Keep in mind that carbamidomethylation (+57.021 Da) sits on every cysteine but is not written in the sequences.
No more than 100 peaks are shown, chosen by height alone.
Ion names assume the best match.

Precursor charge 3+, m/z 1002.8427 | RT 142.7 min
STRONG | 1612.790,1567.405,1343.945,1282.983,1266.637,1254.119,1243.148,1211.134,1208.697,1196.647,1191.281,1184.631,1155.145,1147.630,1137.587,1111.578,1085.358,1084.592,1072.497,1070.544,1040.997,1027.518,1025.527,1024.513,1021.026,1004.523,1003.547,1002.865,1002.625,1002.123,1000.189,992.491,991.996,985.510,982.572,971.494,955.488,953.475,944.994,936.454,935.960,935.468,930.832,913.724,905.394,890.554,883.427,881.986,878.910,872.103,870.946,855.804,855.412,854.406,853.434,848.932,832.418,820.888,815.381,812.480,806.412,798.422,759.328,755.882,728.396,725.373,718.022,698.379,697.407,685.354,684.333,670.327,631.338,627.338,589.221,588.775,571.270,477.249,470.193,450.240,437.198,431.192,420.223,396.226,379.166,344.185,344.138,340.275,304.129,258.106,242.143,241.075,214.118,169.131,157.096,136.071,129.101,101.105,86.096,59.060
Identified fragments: 86.096 L/I immonium; 129.101 y1-H2O; 258.106 internal AAD; 420.223 y4; 431.192 internal ADLM; 477.249 y5; 627.338 b12++; 685.354 b6; 725.373 y7; 798.422 b7; 854.406 y8; 855.412 y8 isotope; 870.946 b16++; 935.468 b17++; 953.475 y9; 982.572 b9; 991.996 b18++; 992.491 b18++ isotope; 1024.513 y10; 1027.518 b19++; 1111.578 b10; 1137.587 y11; 1254.119 y24++; 1266.637 y12; 1612.790 b15
Best match: IKEEQGLIAEAADLMQEIAVETFGAMAK [0.99]
Modified residues: none | Molecular formula: C131H216N32O44S2 | Precursor mass error: -0.9 ppm | Order taken from the database: I1-E4, Q5-G6, I8-A9, D13-M15, T22-F23, A25-K28

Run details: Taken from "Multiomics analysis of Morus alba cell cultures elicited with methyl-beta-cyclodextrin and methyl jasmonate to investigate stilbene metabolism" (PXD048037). Origin (species): Morus alba. The digesting enzyme was trypsin. MS2 spectra: CID, acquired on 6550 iFunnel Q-TOF LC/MS.